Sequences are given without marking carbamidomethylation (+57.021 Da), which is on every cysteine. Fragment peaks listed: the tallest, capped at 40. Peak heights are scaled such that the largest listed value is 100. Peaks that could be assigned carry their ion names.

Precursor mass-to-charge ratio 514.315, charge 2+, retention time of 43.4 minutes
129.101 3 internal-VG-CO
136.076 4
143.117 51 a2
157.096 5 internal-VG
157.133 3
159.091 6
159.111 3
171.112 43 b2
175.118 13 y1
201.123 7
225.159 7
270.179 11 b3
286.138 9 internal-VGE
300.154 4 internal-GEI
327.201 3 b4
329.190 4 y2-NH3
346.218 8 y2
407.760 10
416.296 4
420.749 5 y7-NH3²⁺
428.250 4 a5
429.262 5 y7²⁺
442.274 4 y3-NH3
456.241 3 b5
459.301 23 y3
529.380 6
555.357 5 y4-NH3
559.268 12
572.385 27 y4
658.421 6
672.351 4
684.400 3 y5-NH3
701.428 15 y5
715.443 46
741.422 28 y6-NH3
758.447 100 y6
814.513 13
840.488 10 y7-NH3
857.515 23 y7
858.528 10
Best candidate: GLVGEIIK[Carbamyl]R
Probability: 90%
Runners-up: none in contention
Elemental formula: C45H82N14O13
Matched intensity: 74%
Neutral mass: 1026.615 Da
Order not fixed by the main ion series: G1-L2

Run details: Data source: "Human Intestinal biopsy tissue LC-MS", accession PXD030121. The sample material stems from Homo sapiens. Proteomic analysis of colon biopsy tissue from ulcerative colitis patients, comparing responders and non-responders to infliximab, and severe versus mild disease without infliximab history. The aim is to identify candidate drug targets and predictors of non-response to infliximab. Experimental condition: material: colon biopsy tissue; clinical group: severe ulcerative colitis; treatment: none (no infliximab history). Protease used: trypsin. Data were collected with HCD fragmentation on Orbitrap Exploris 480.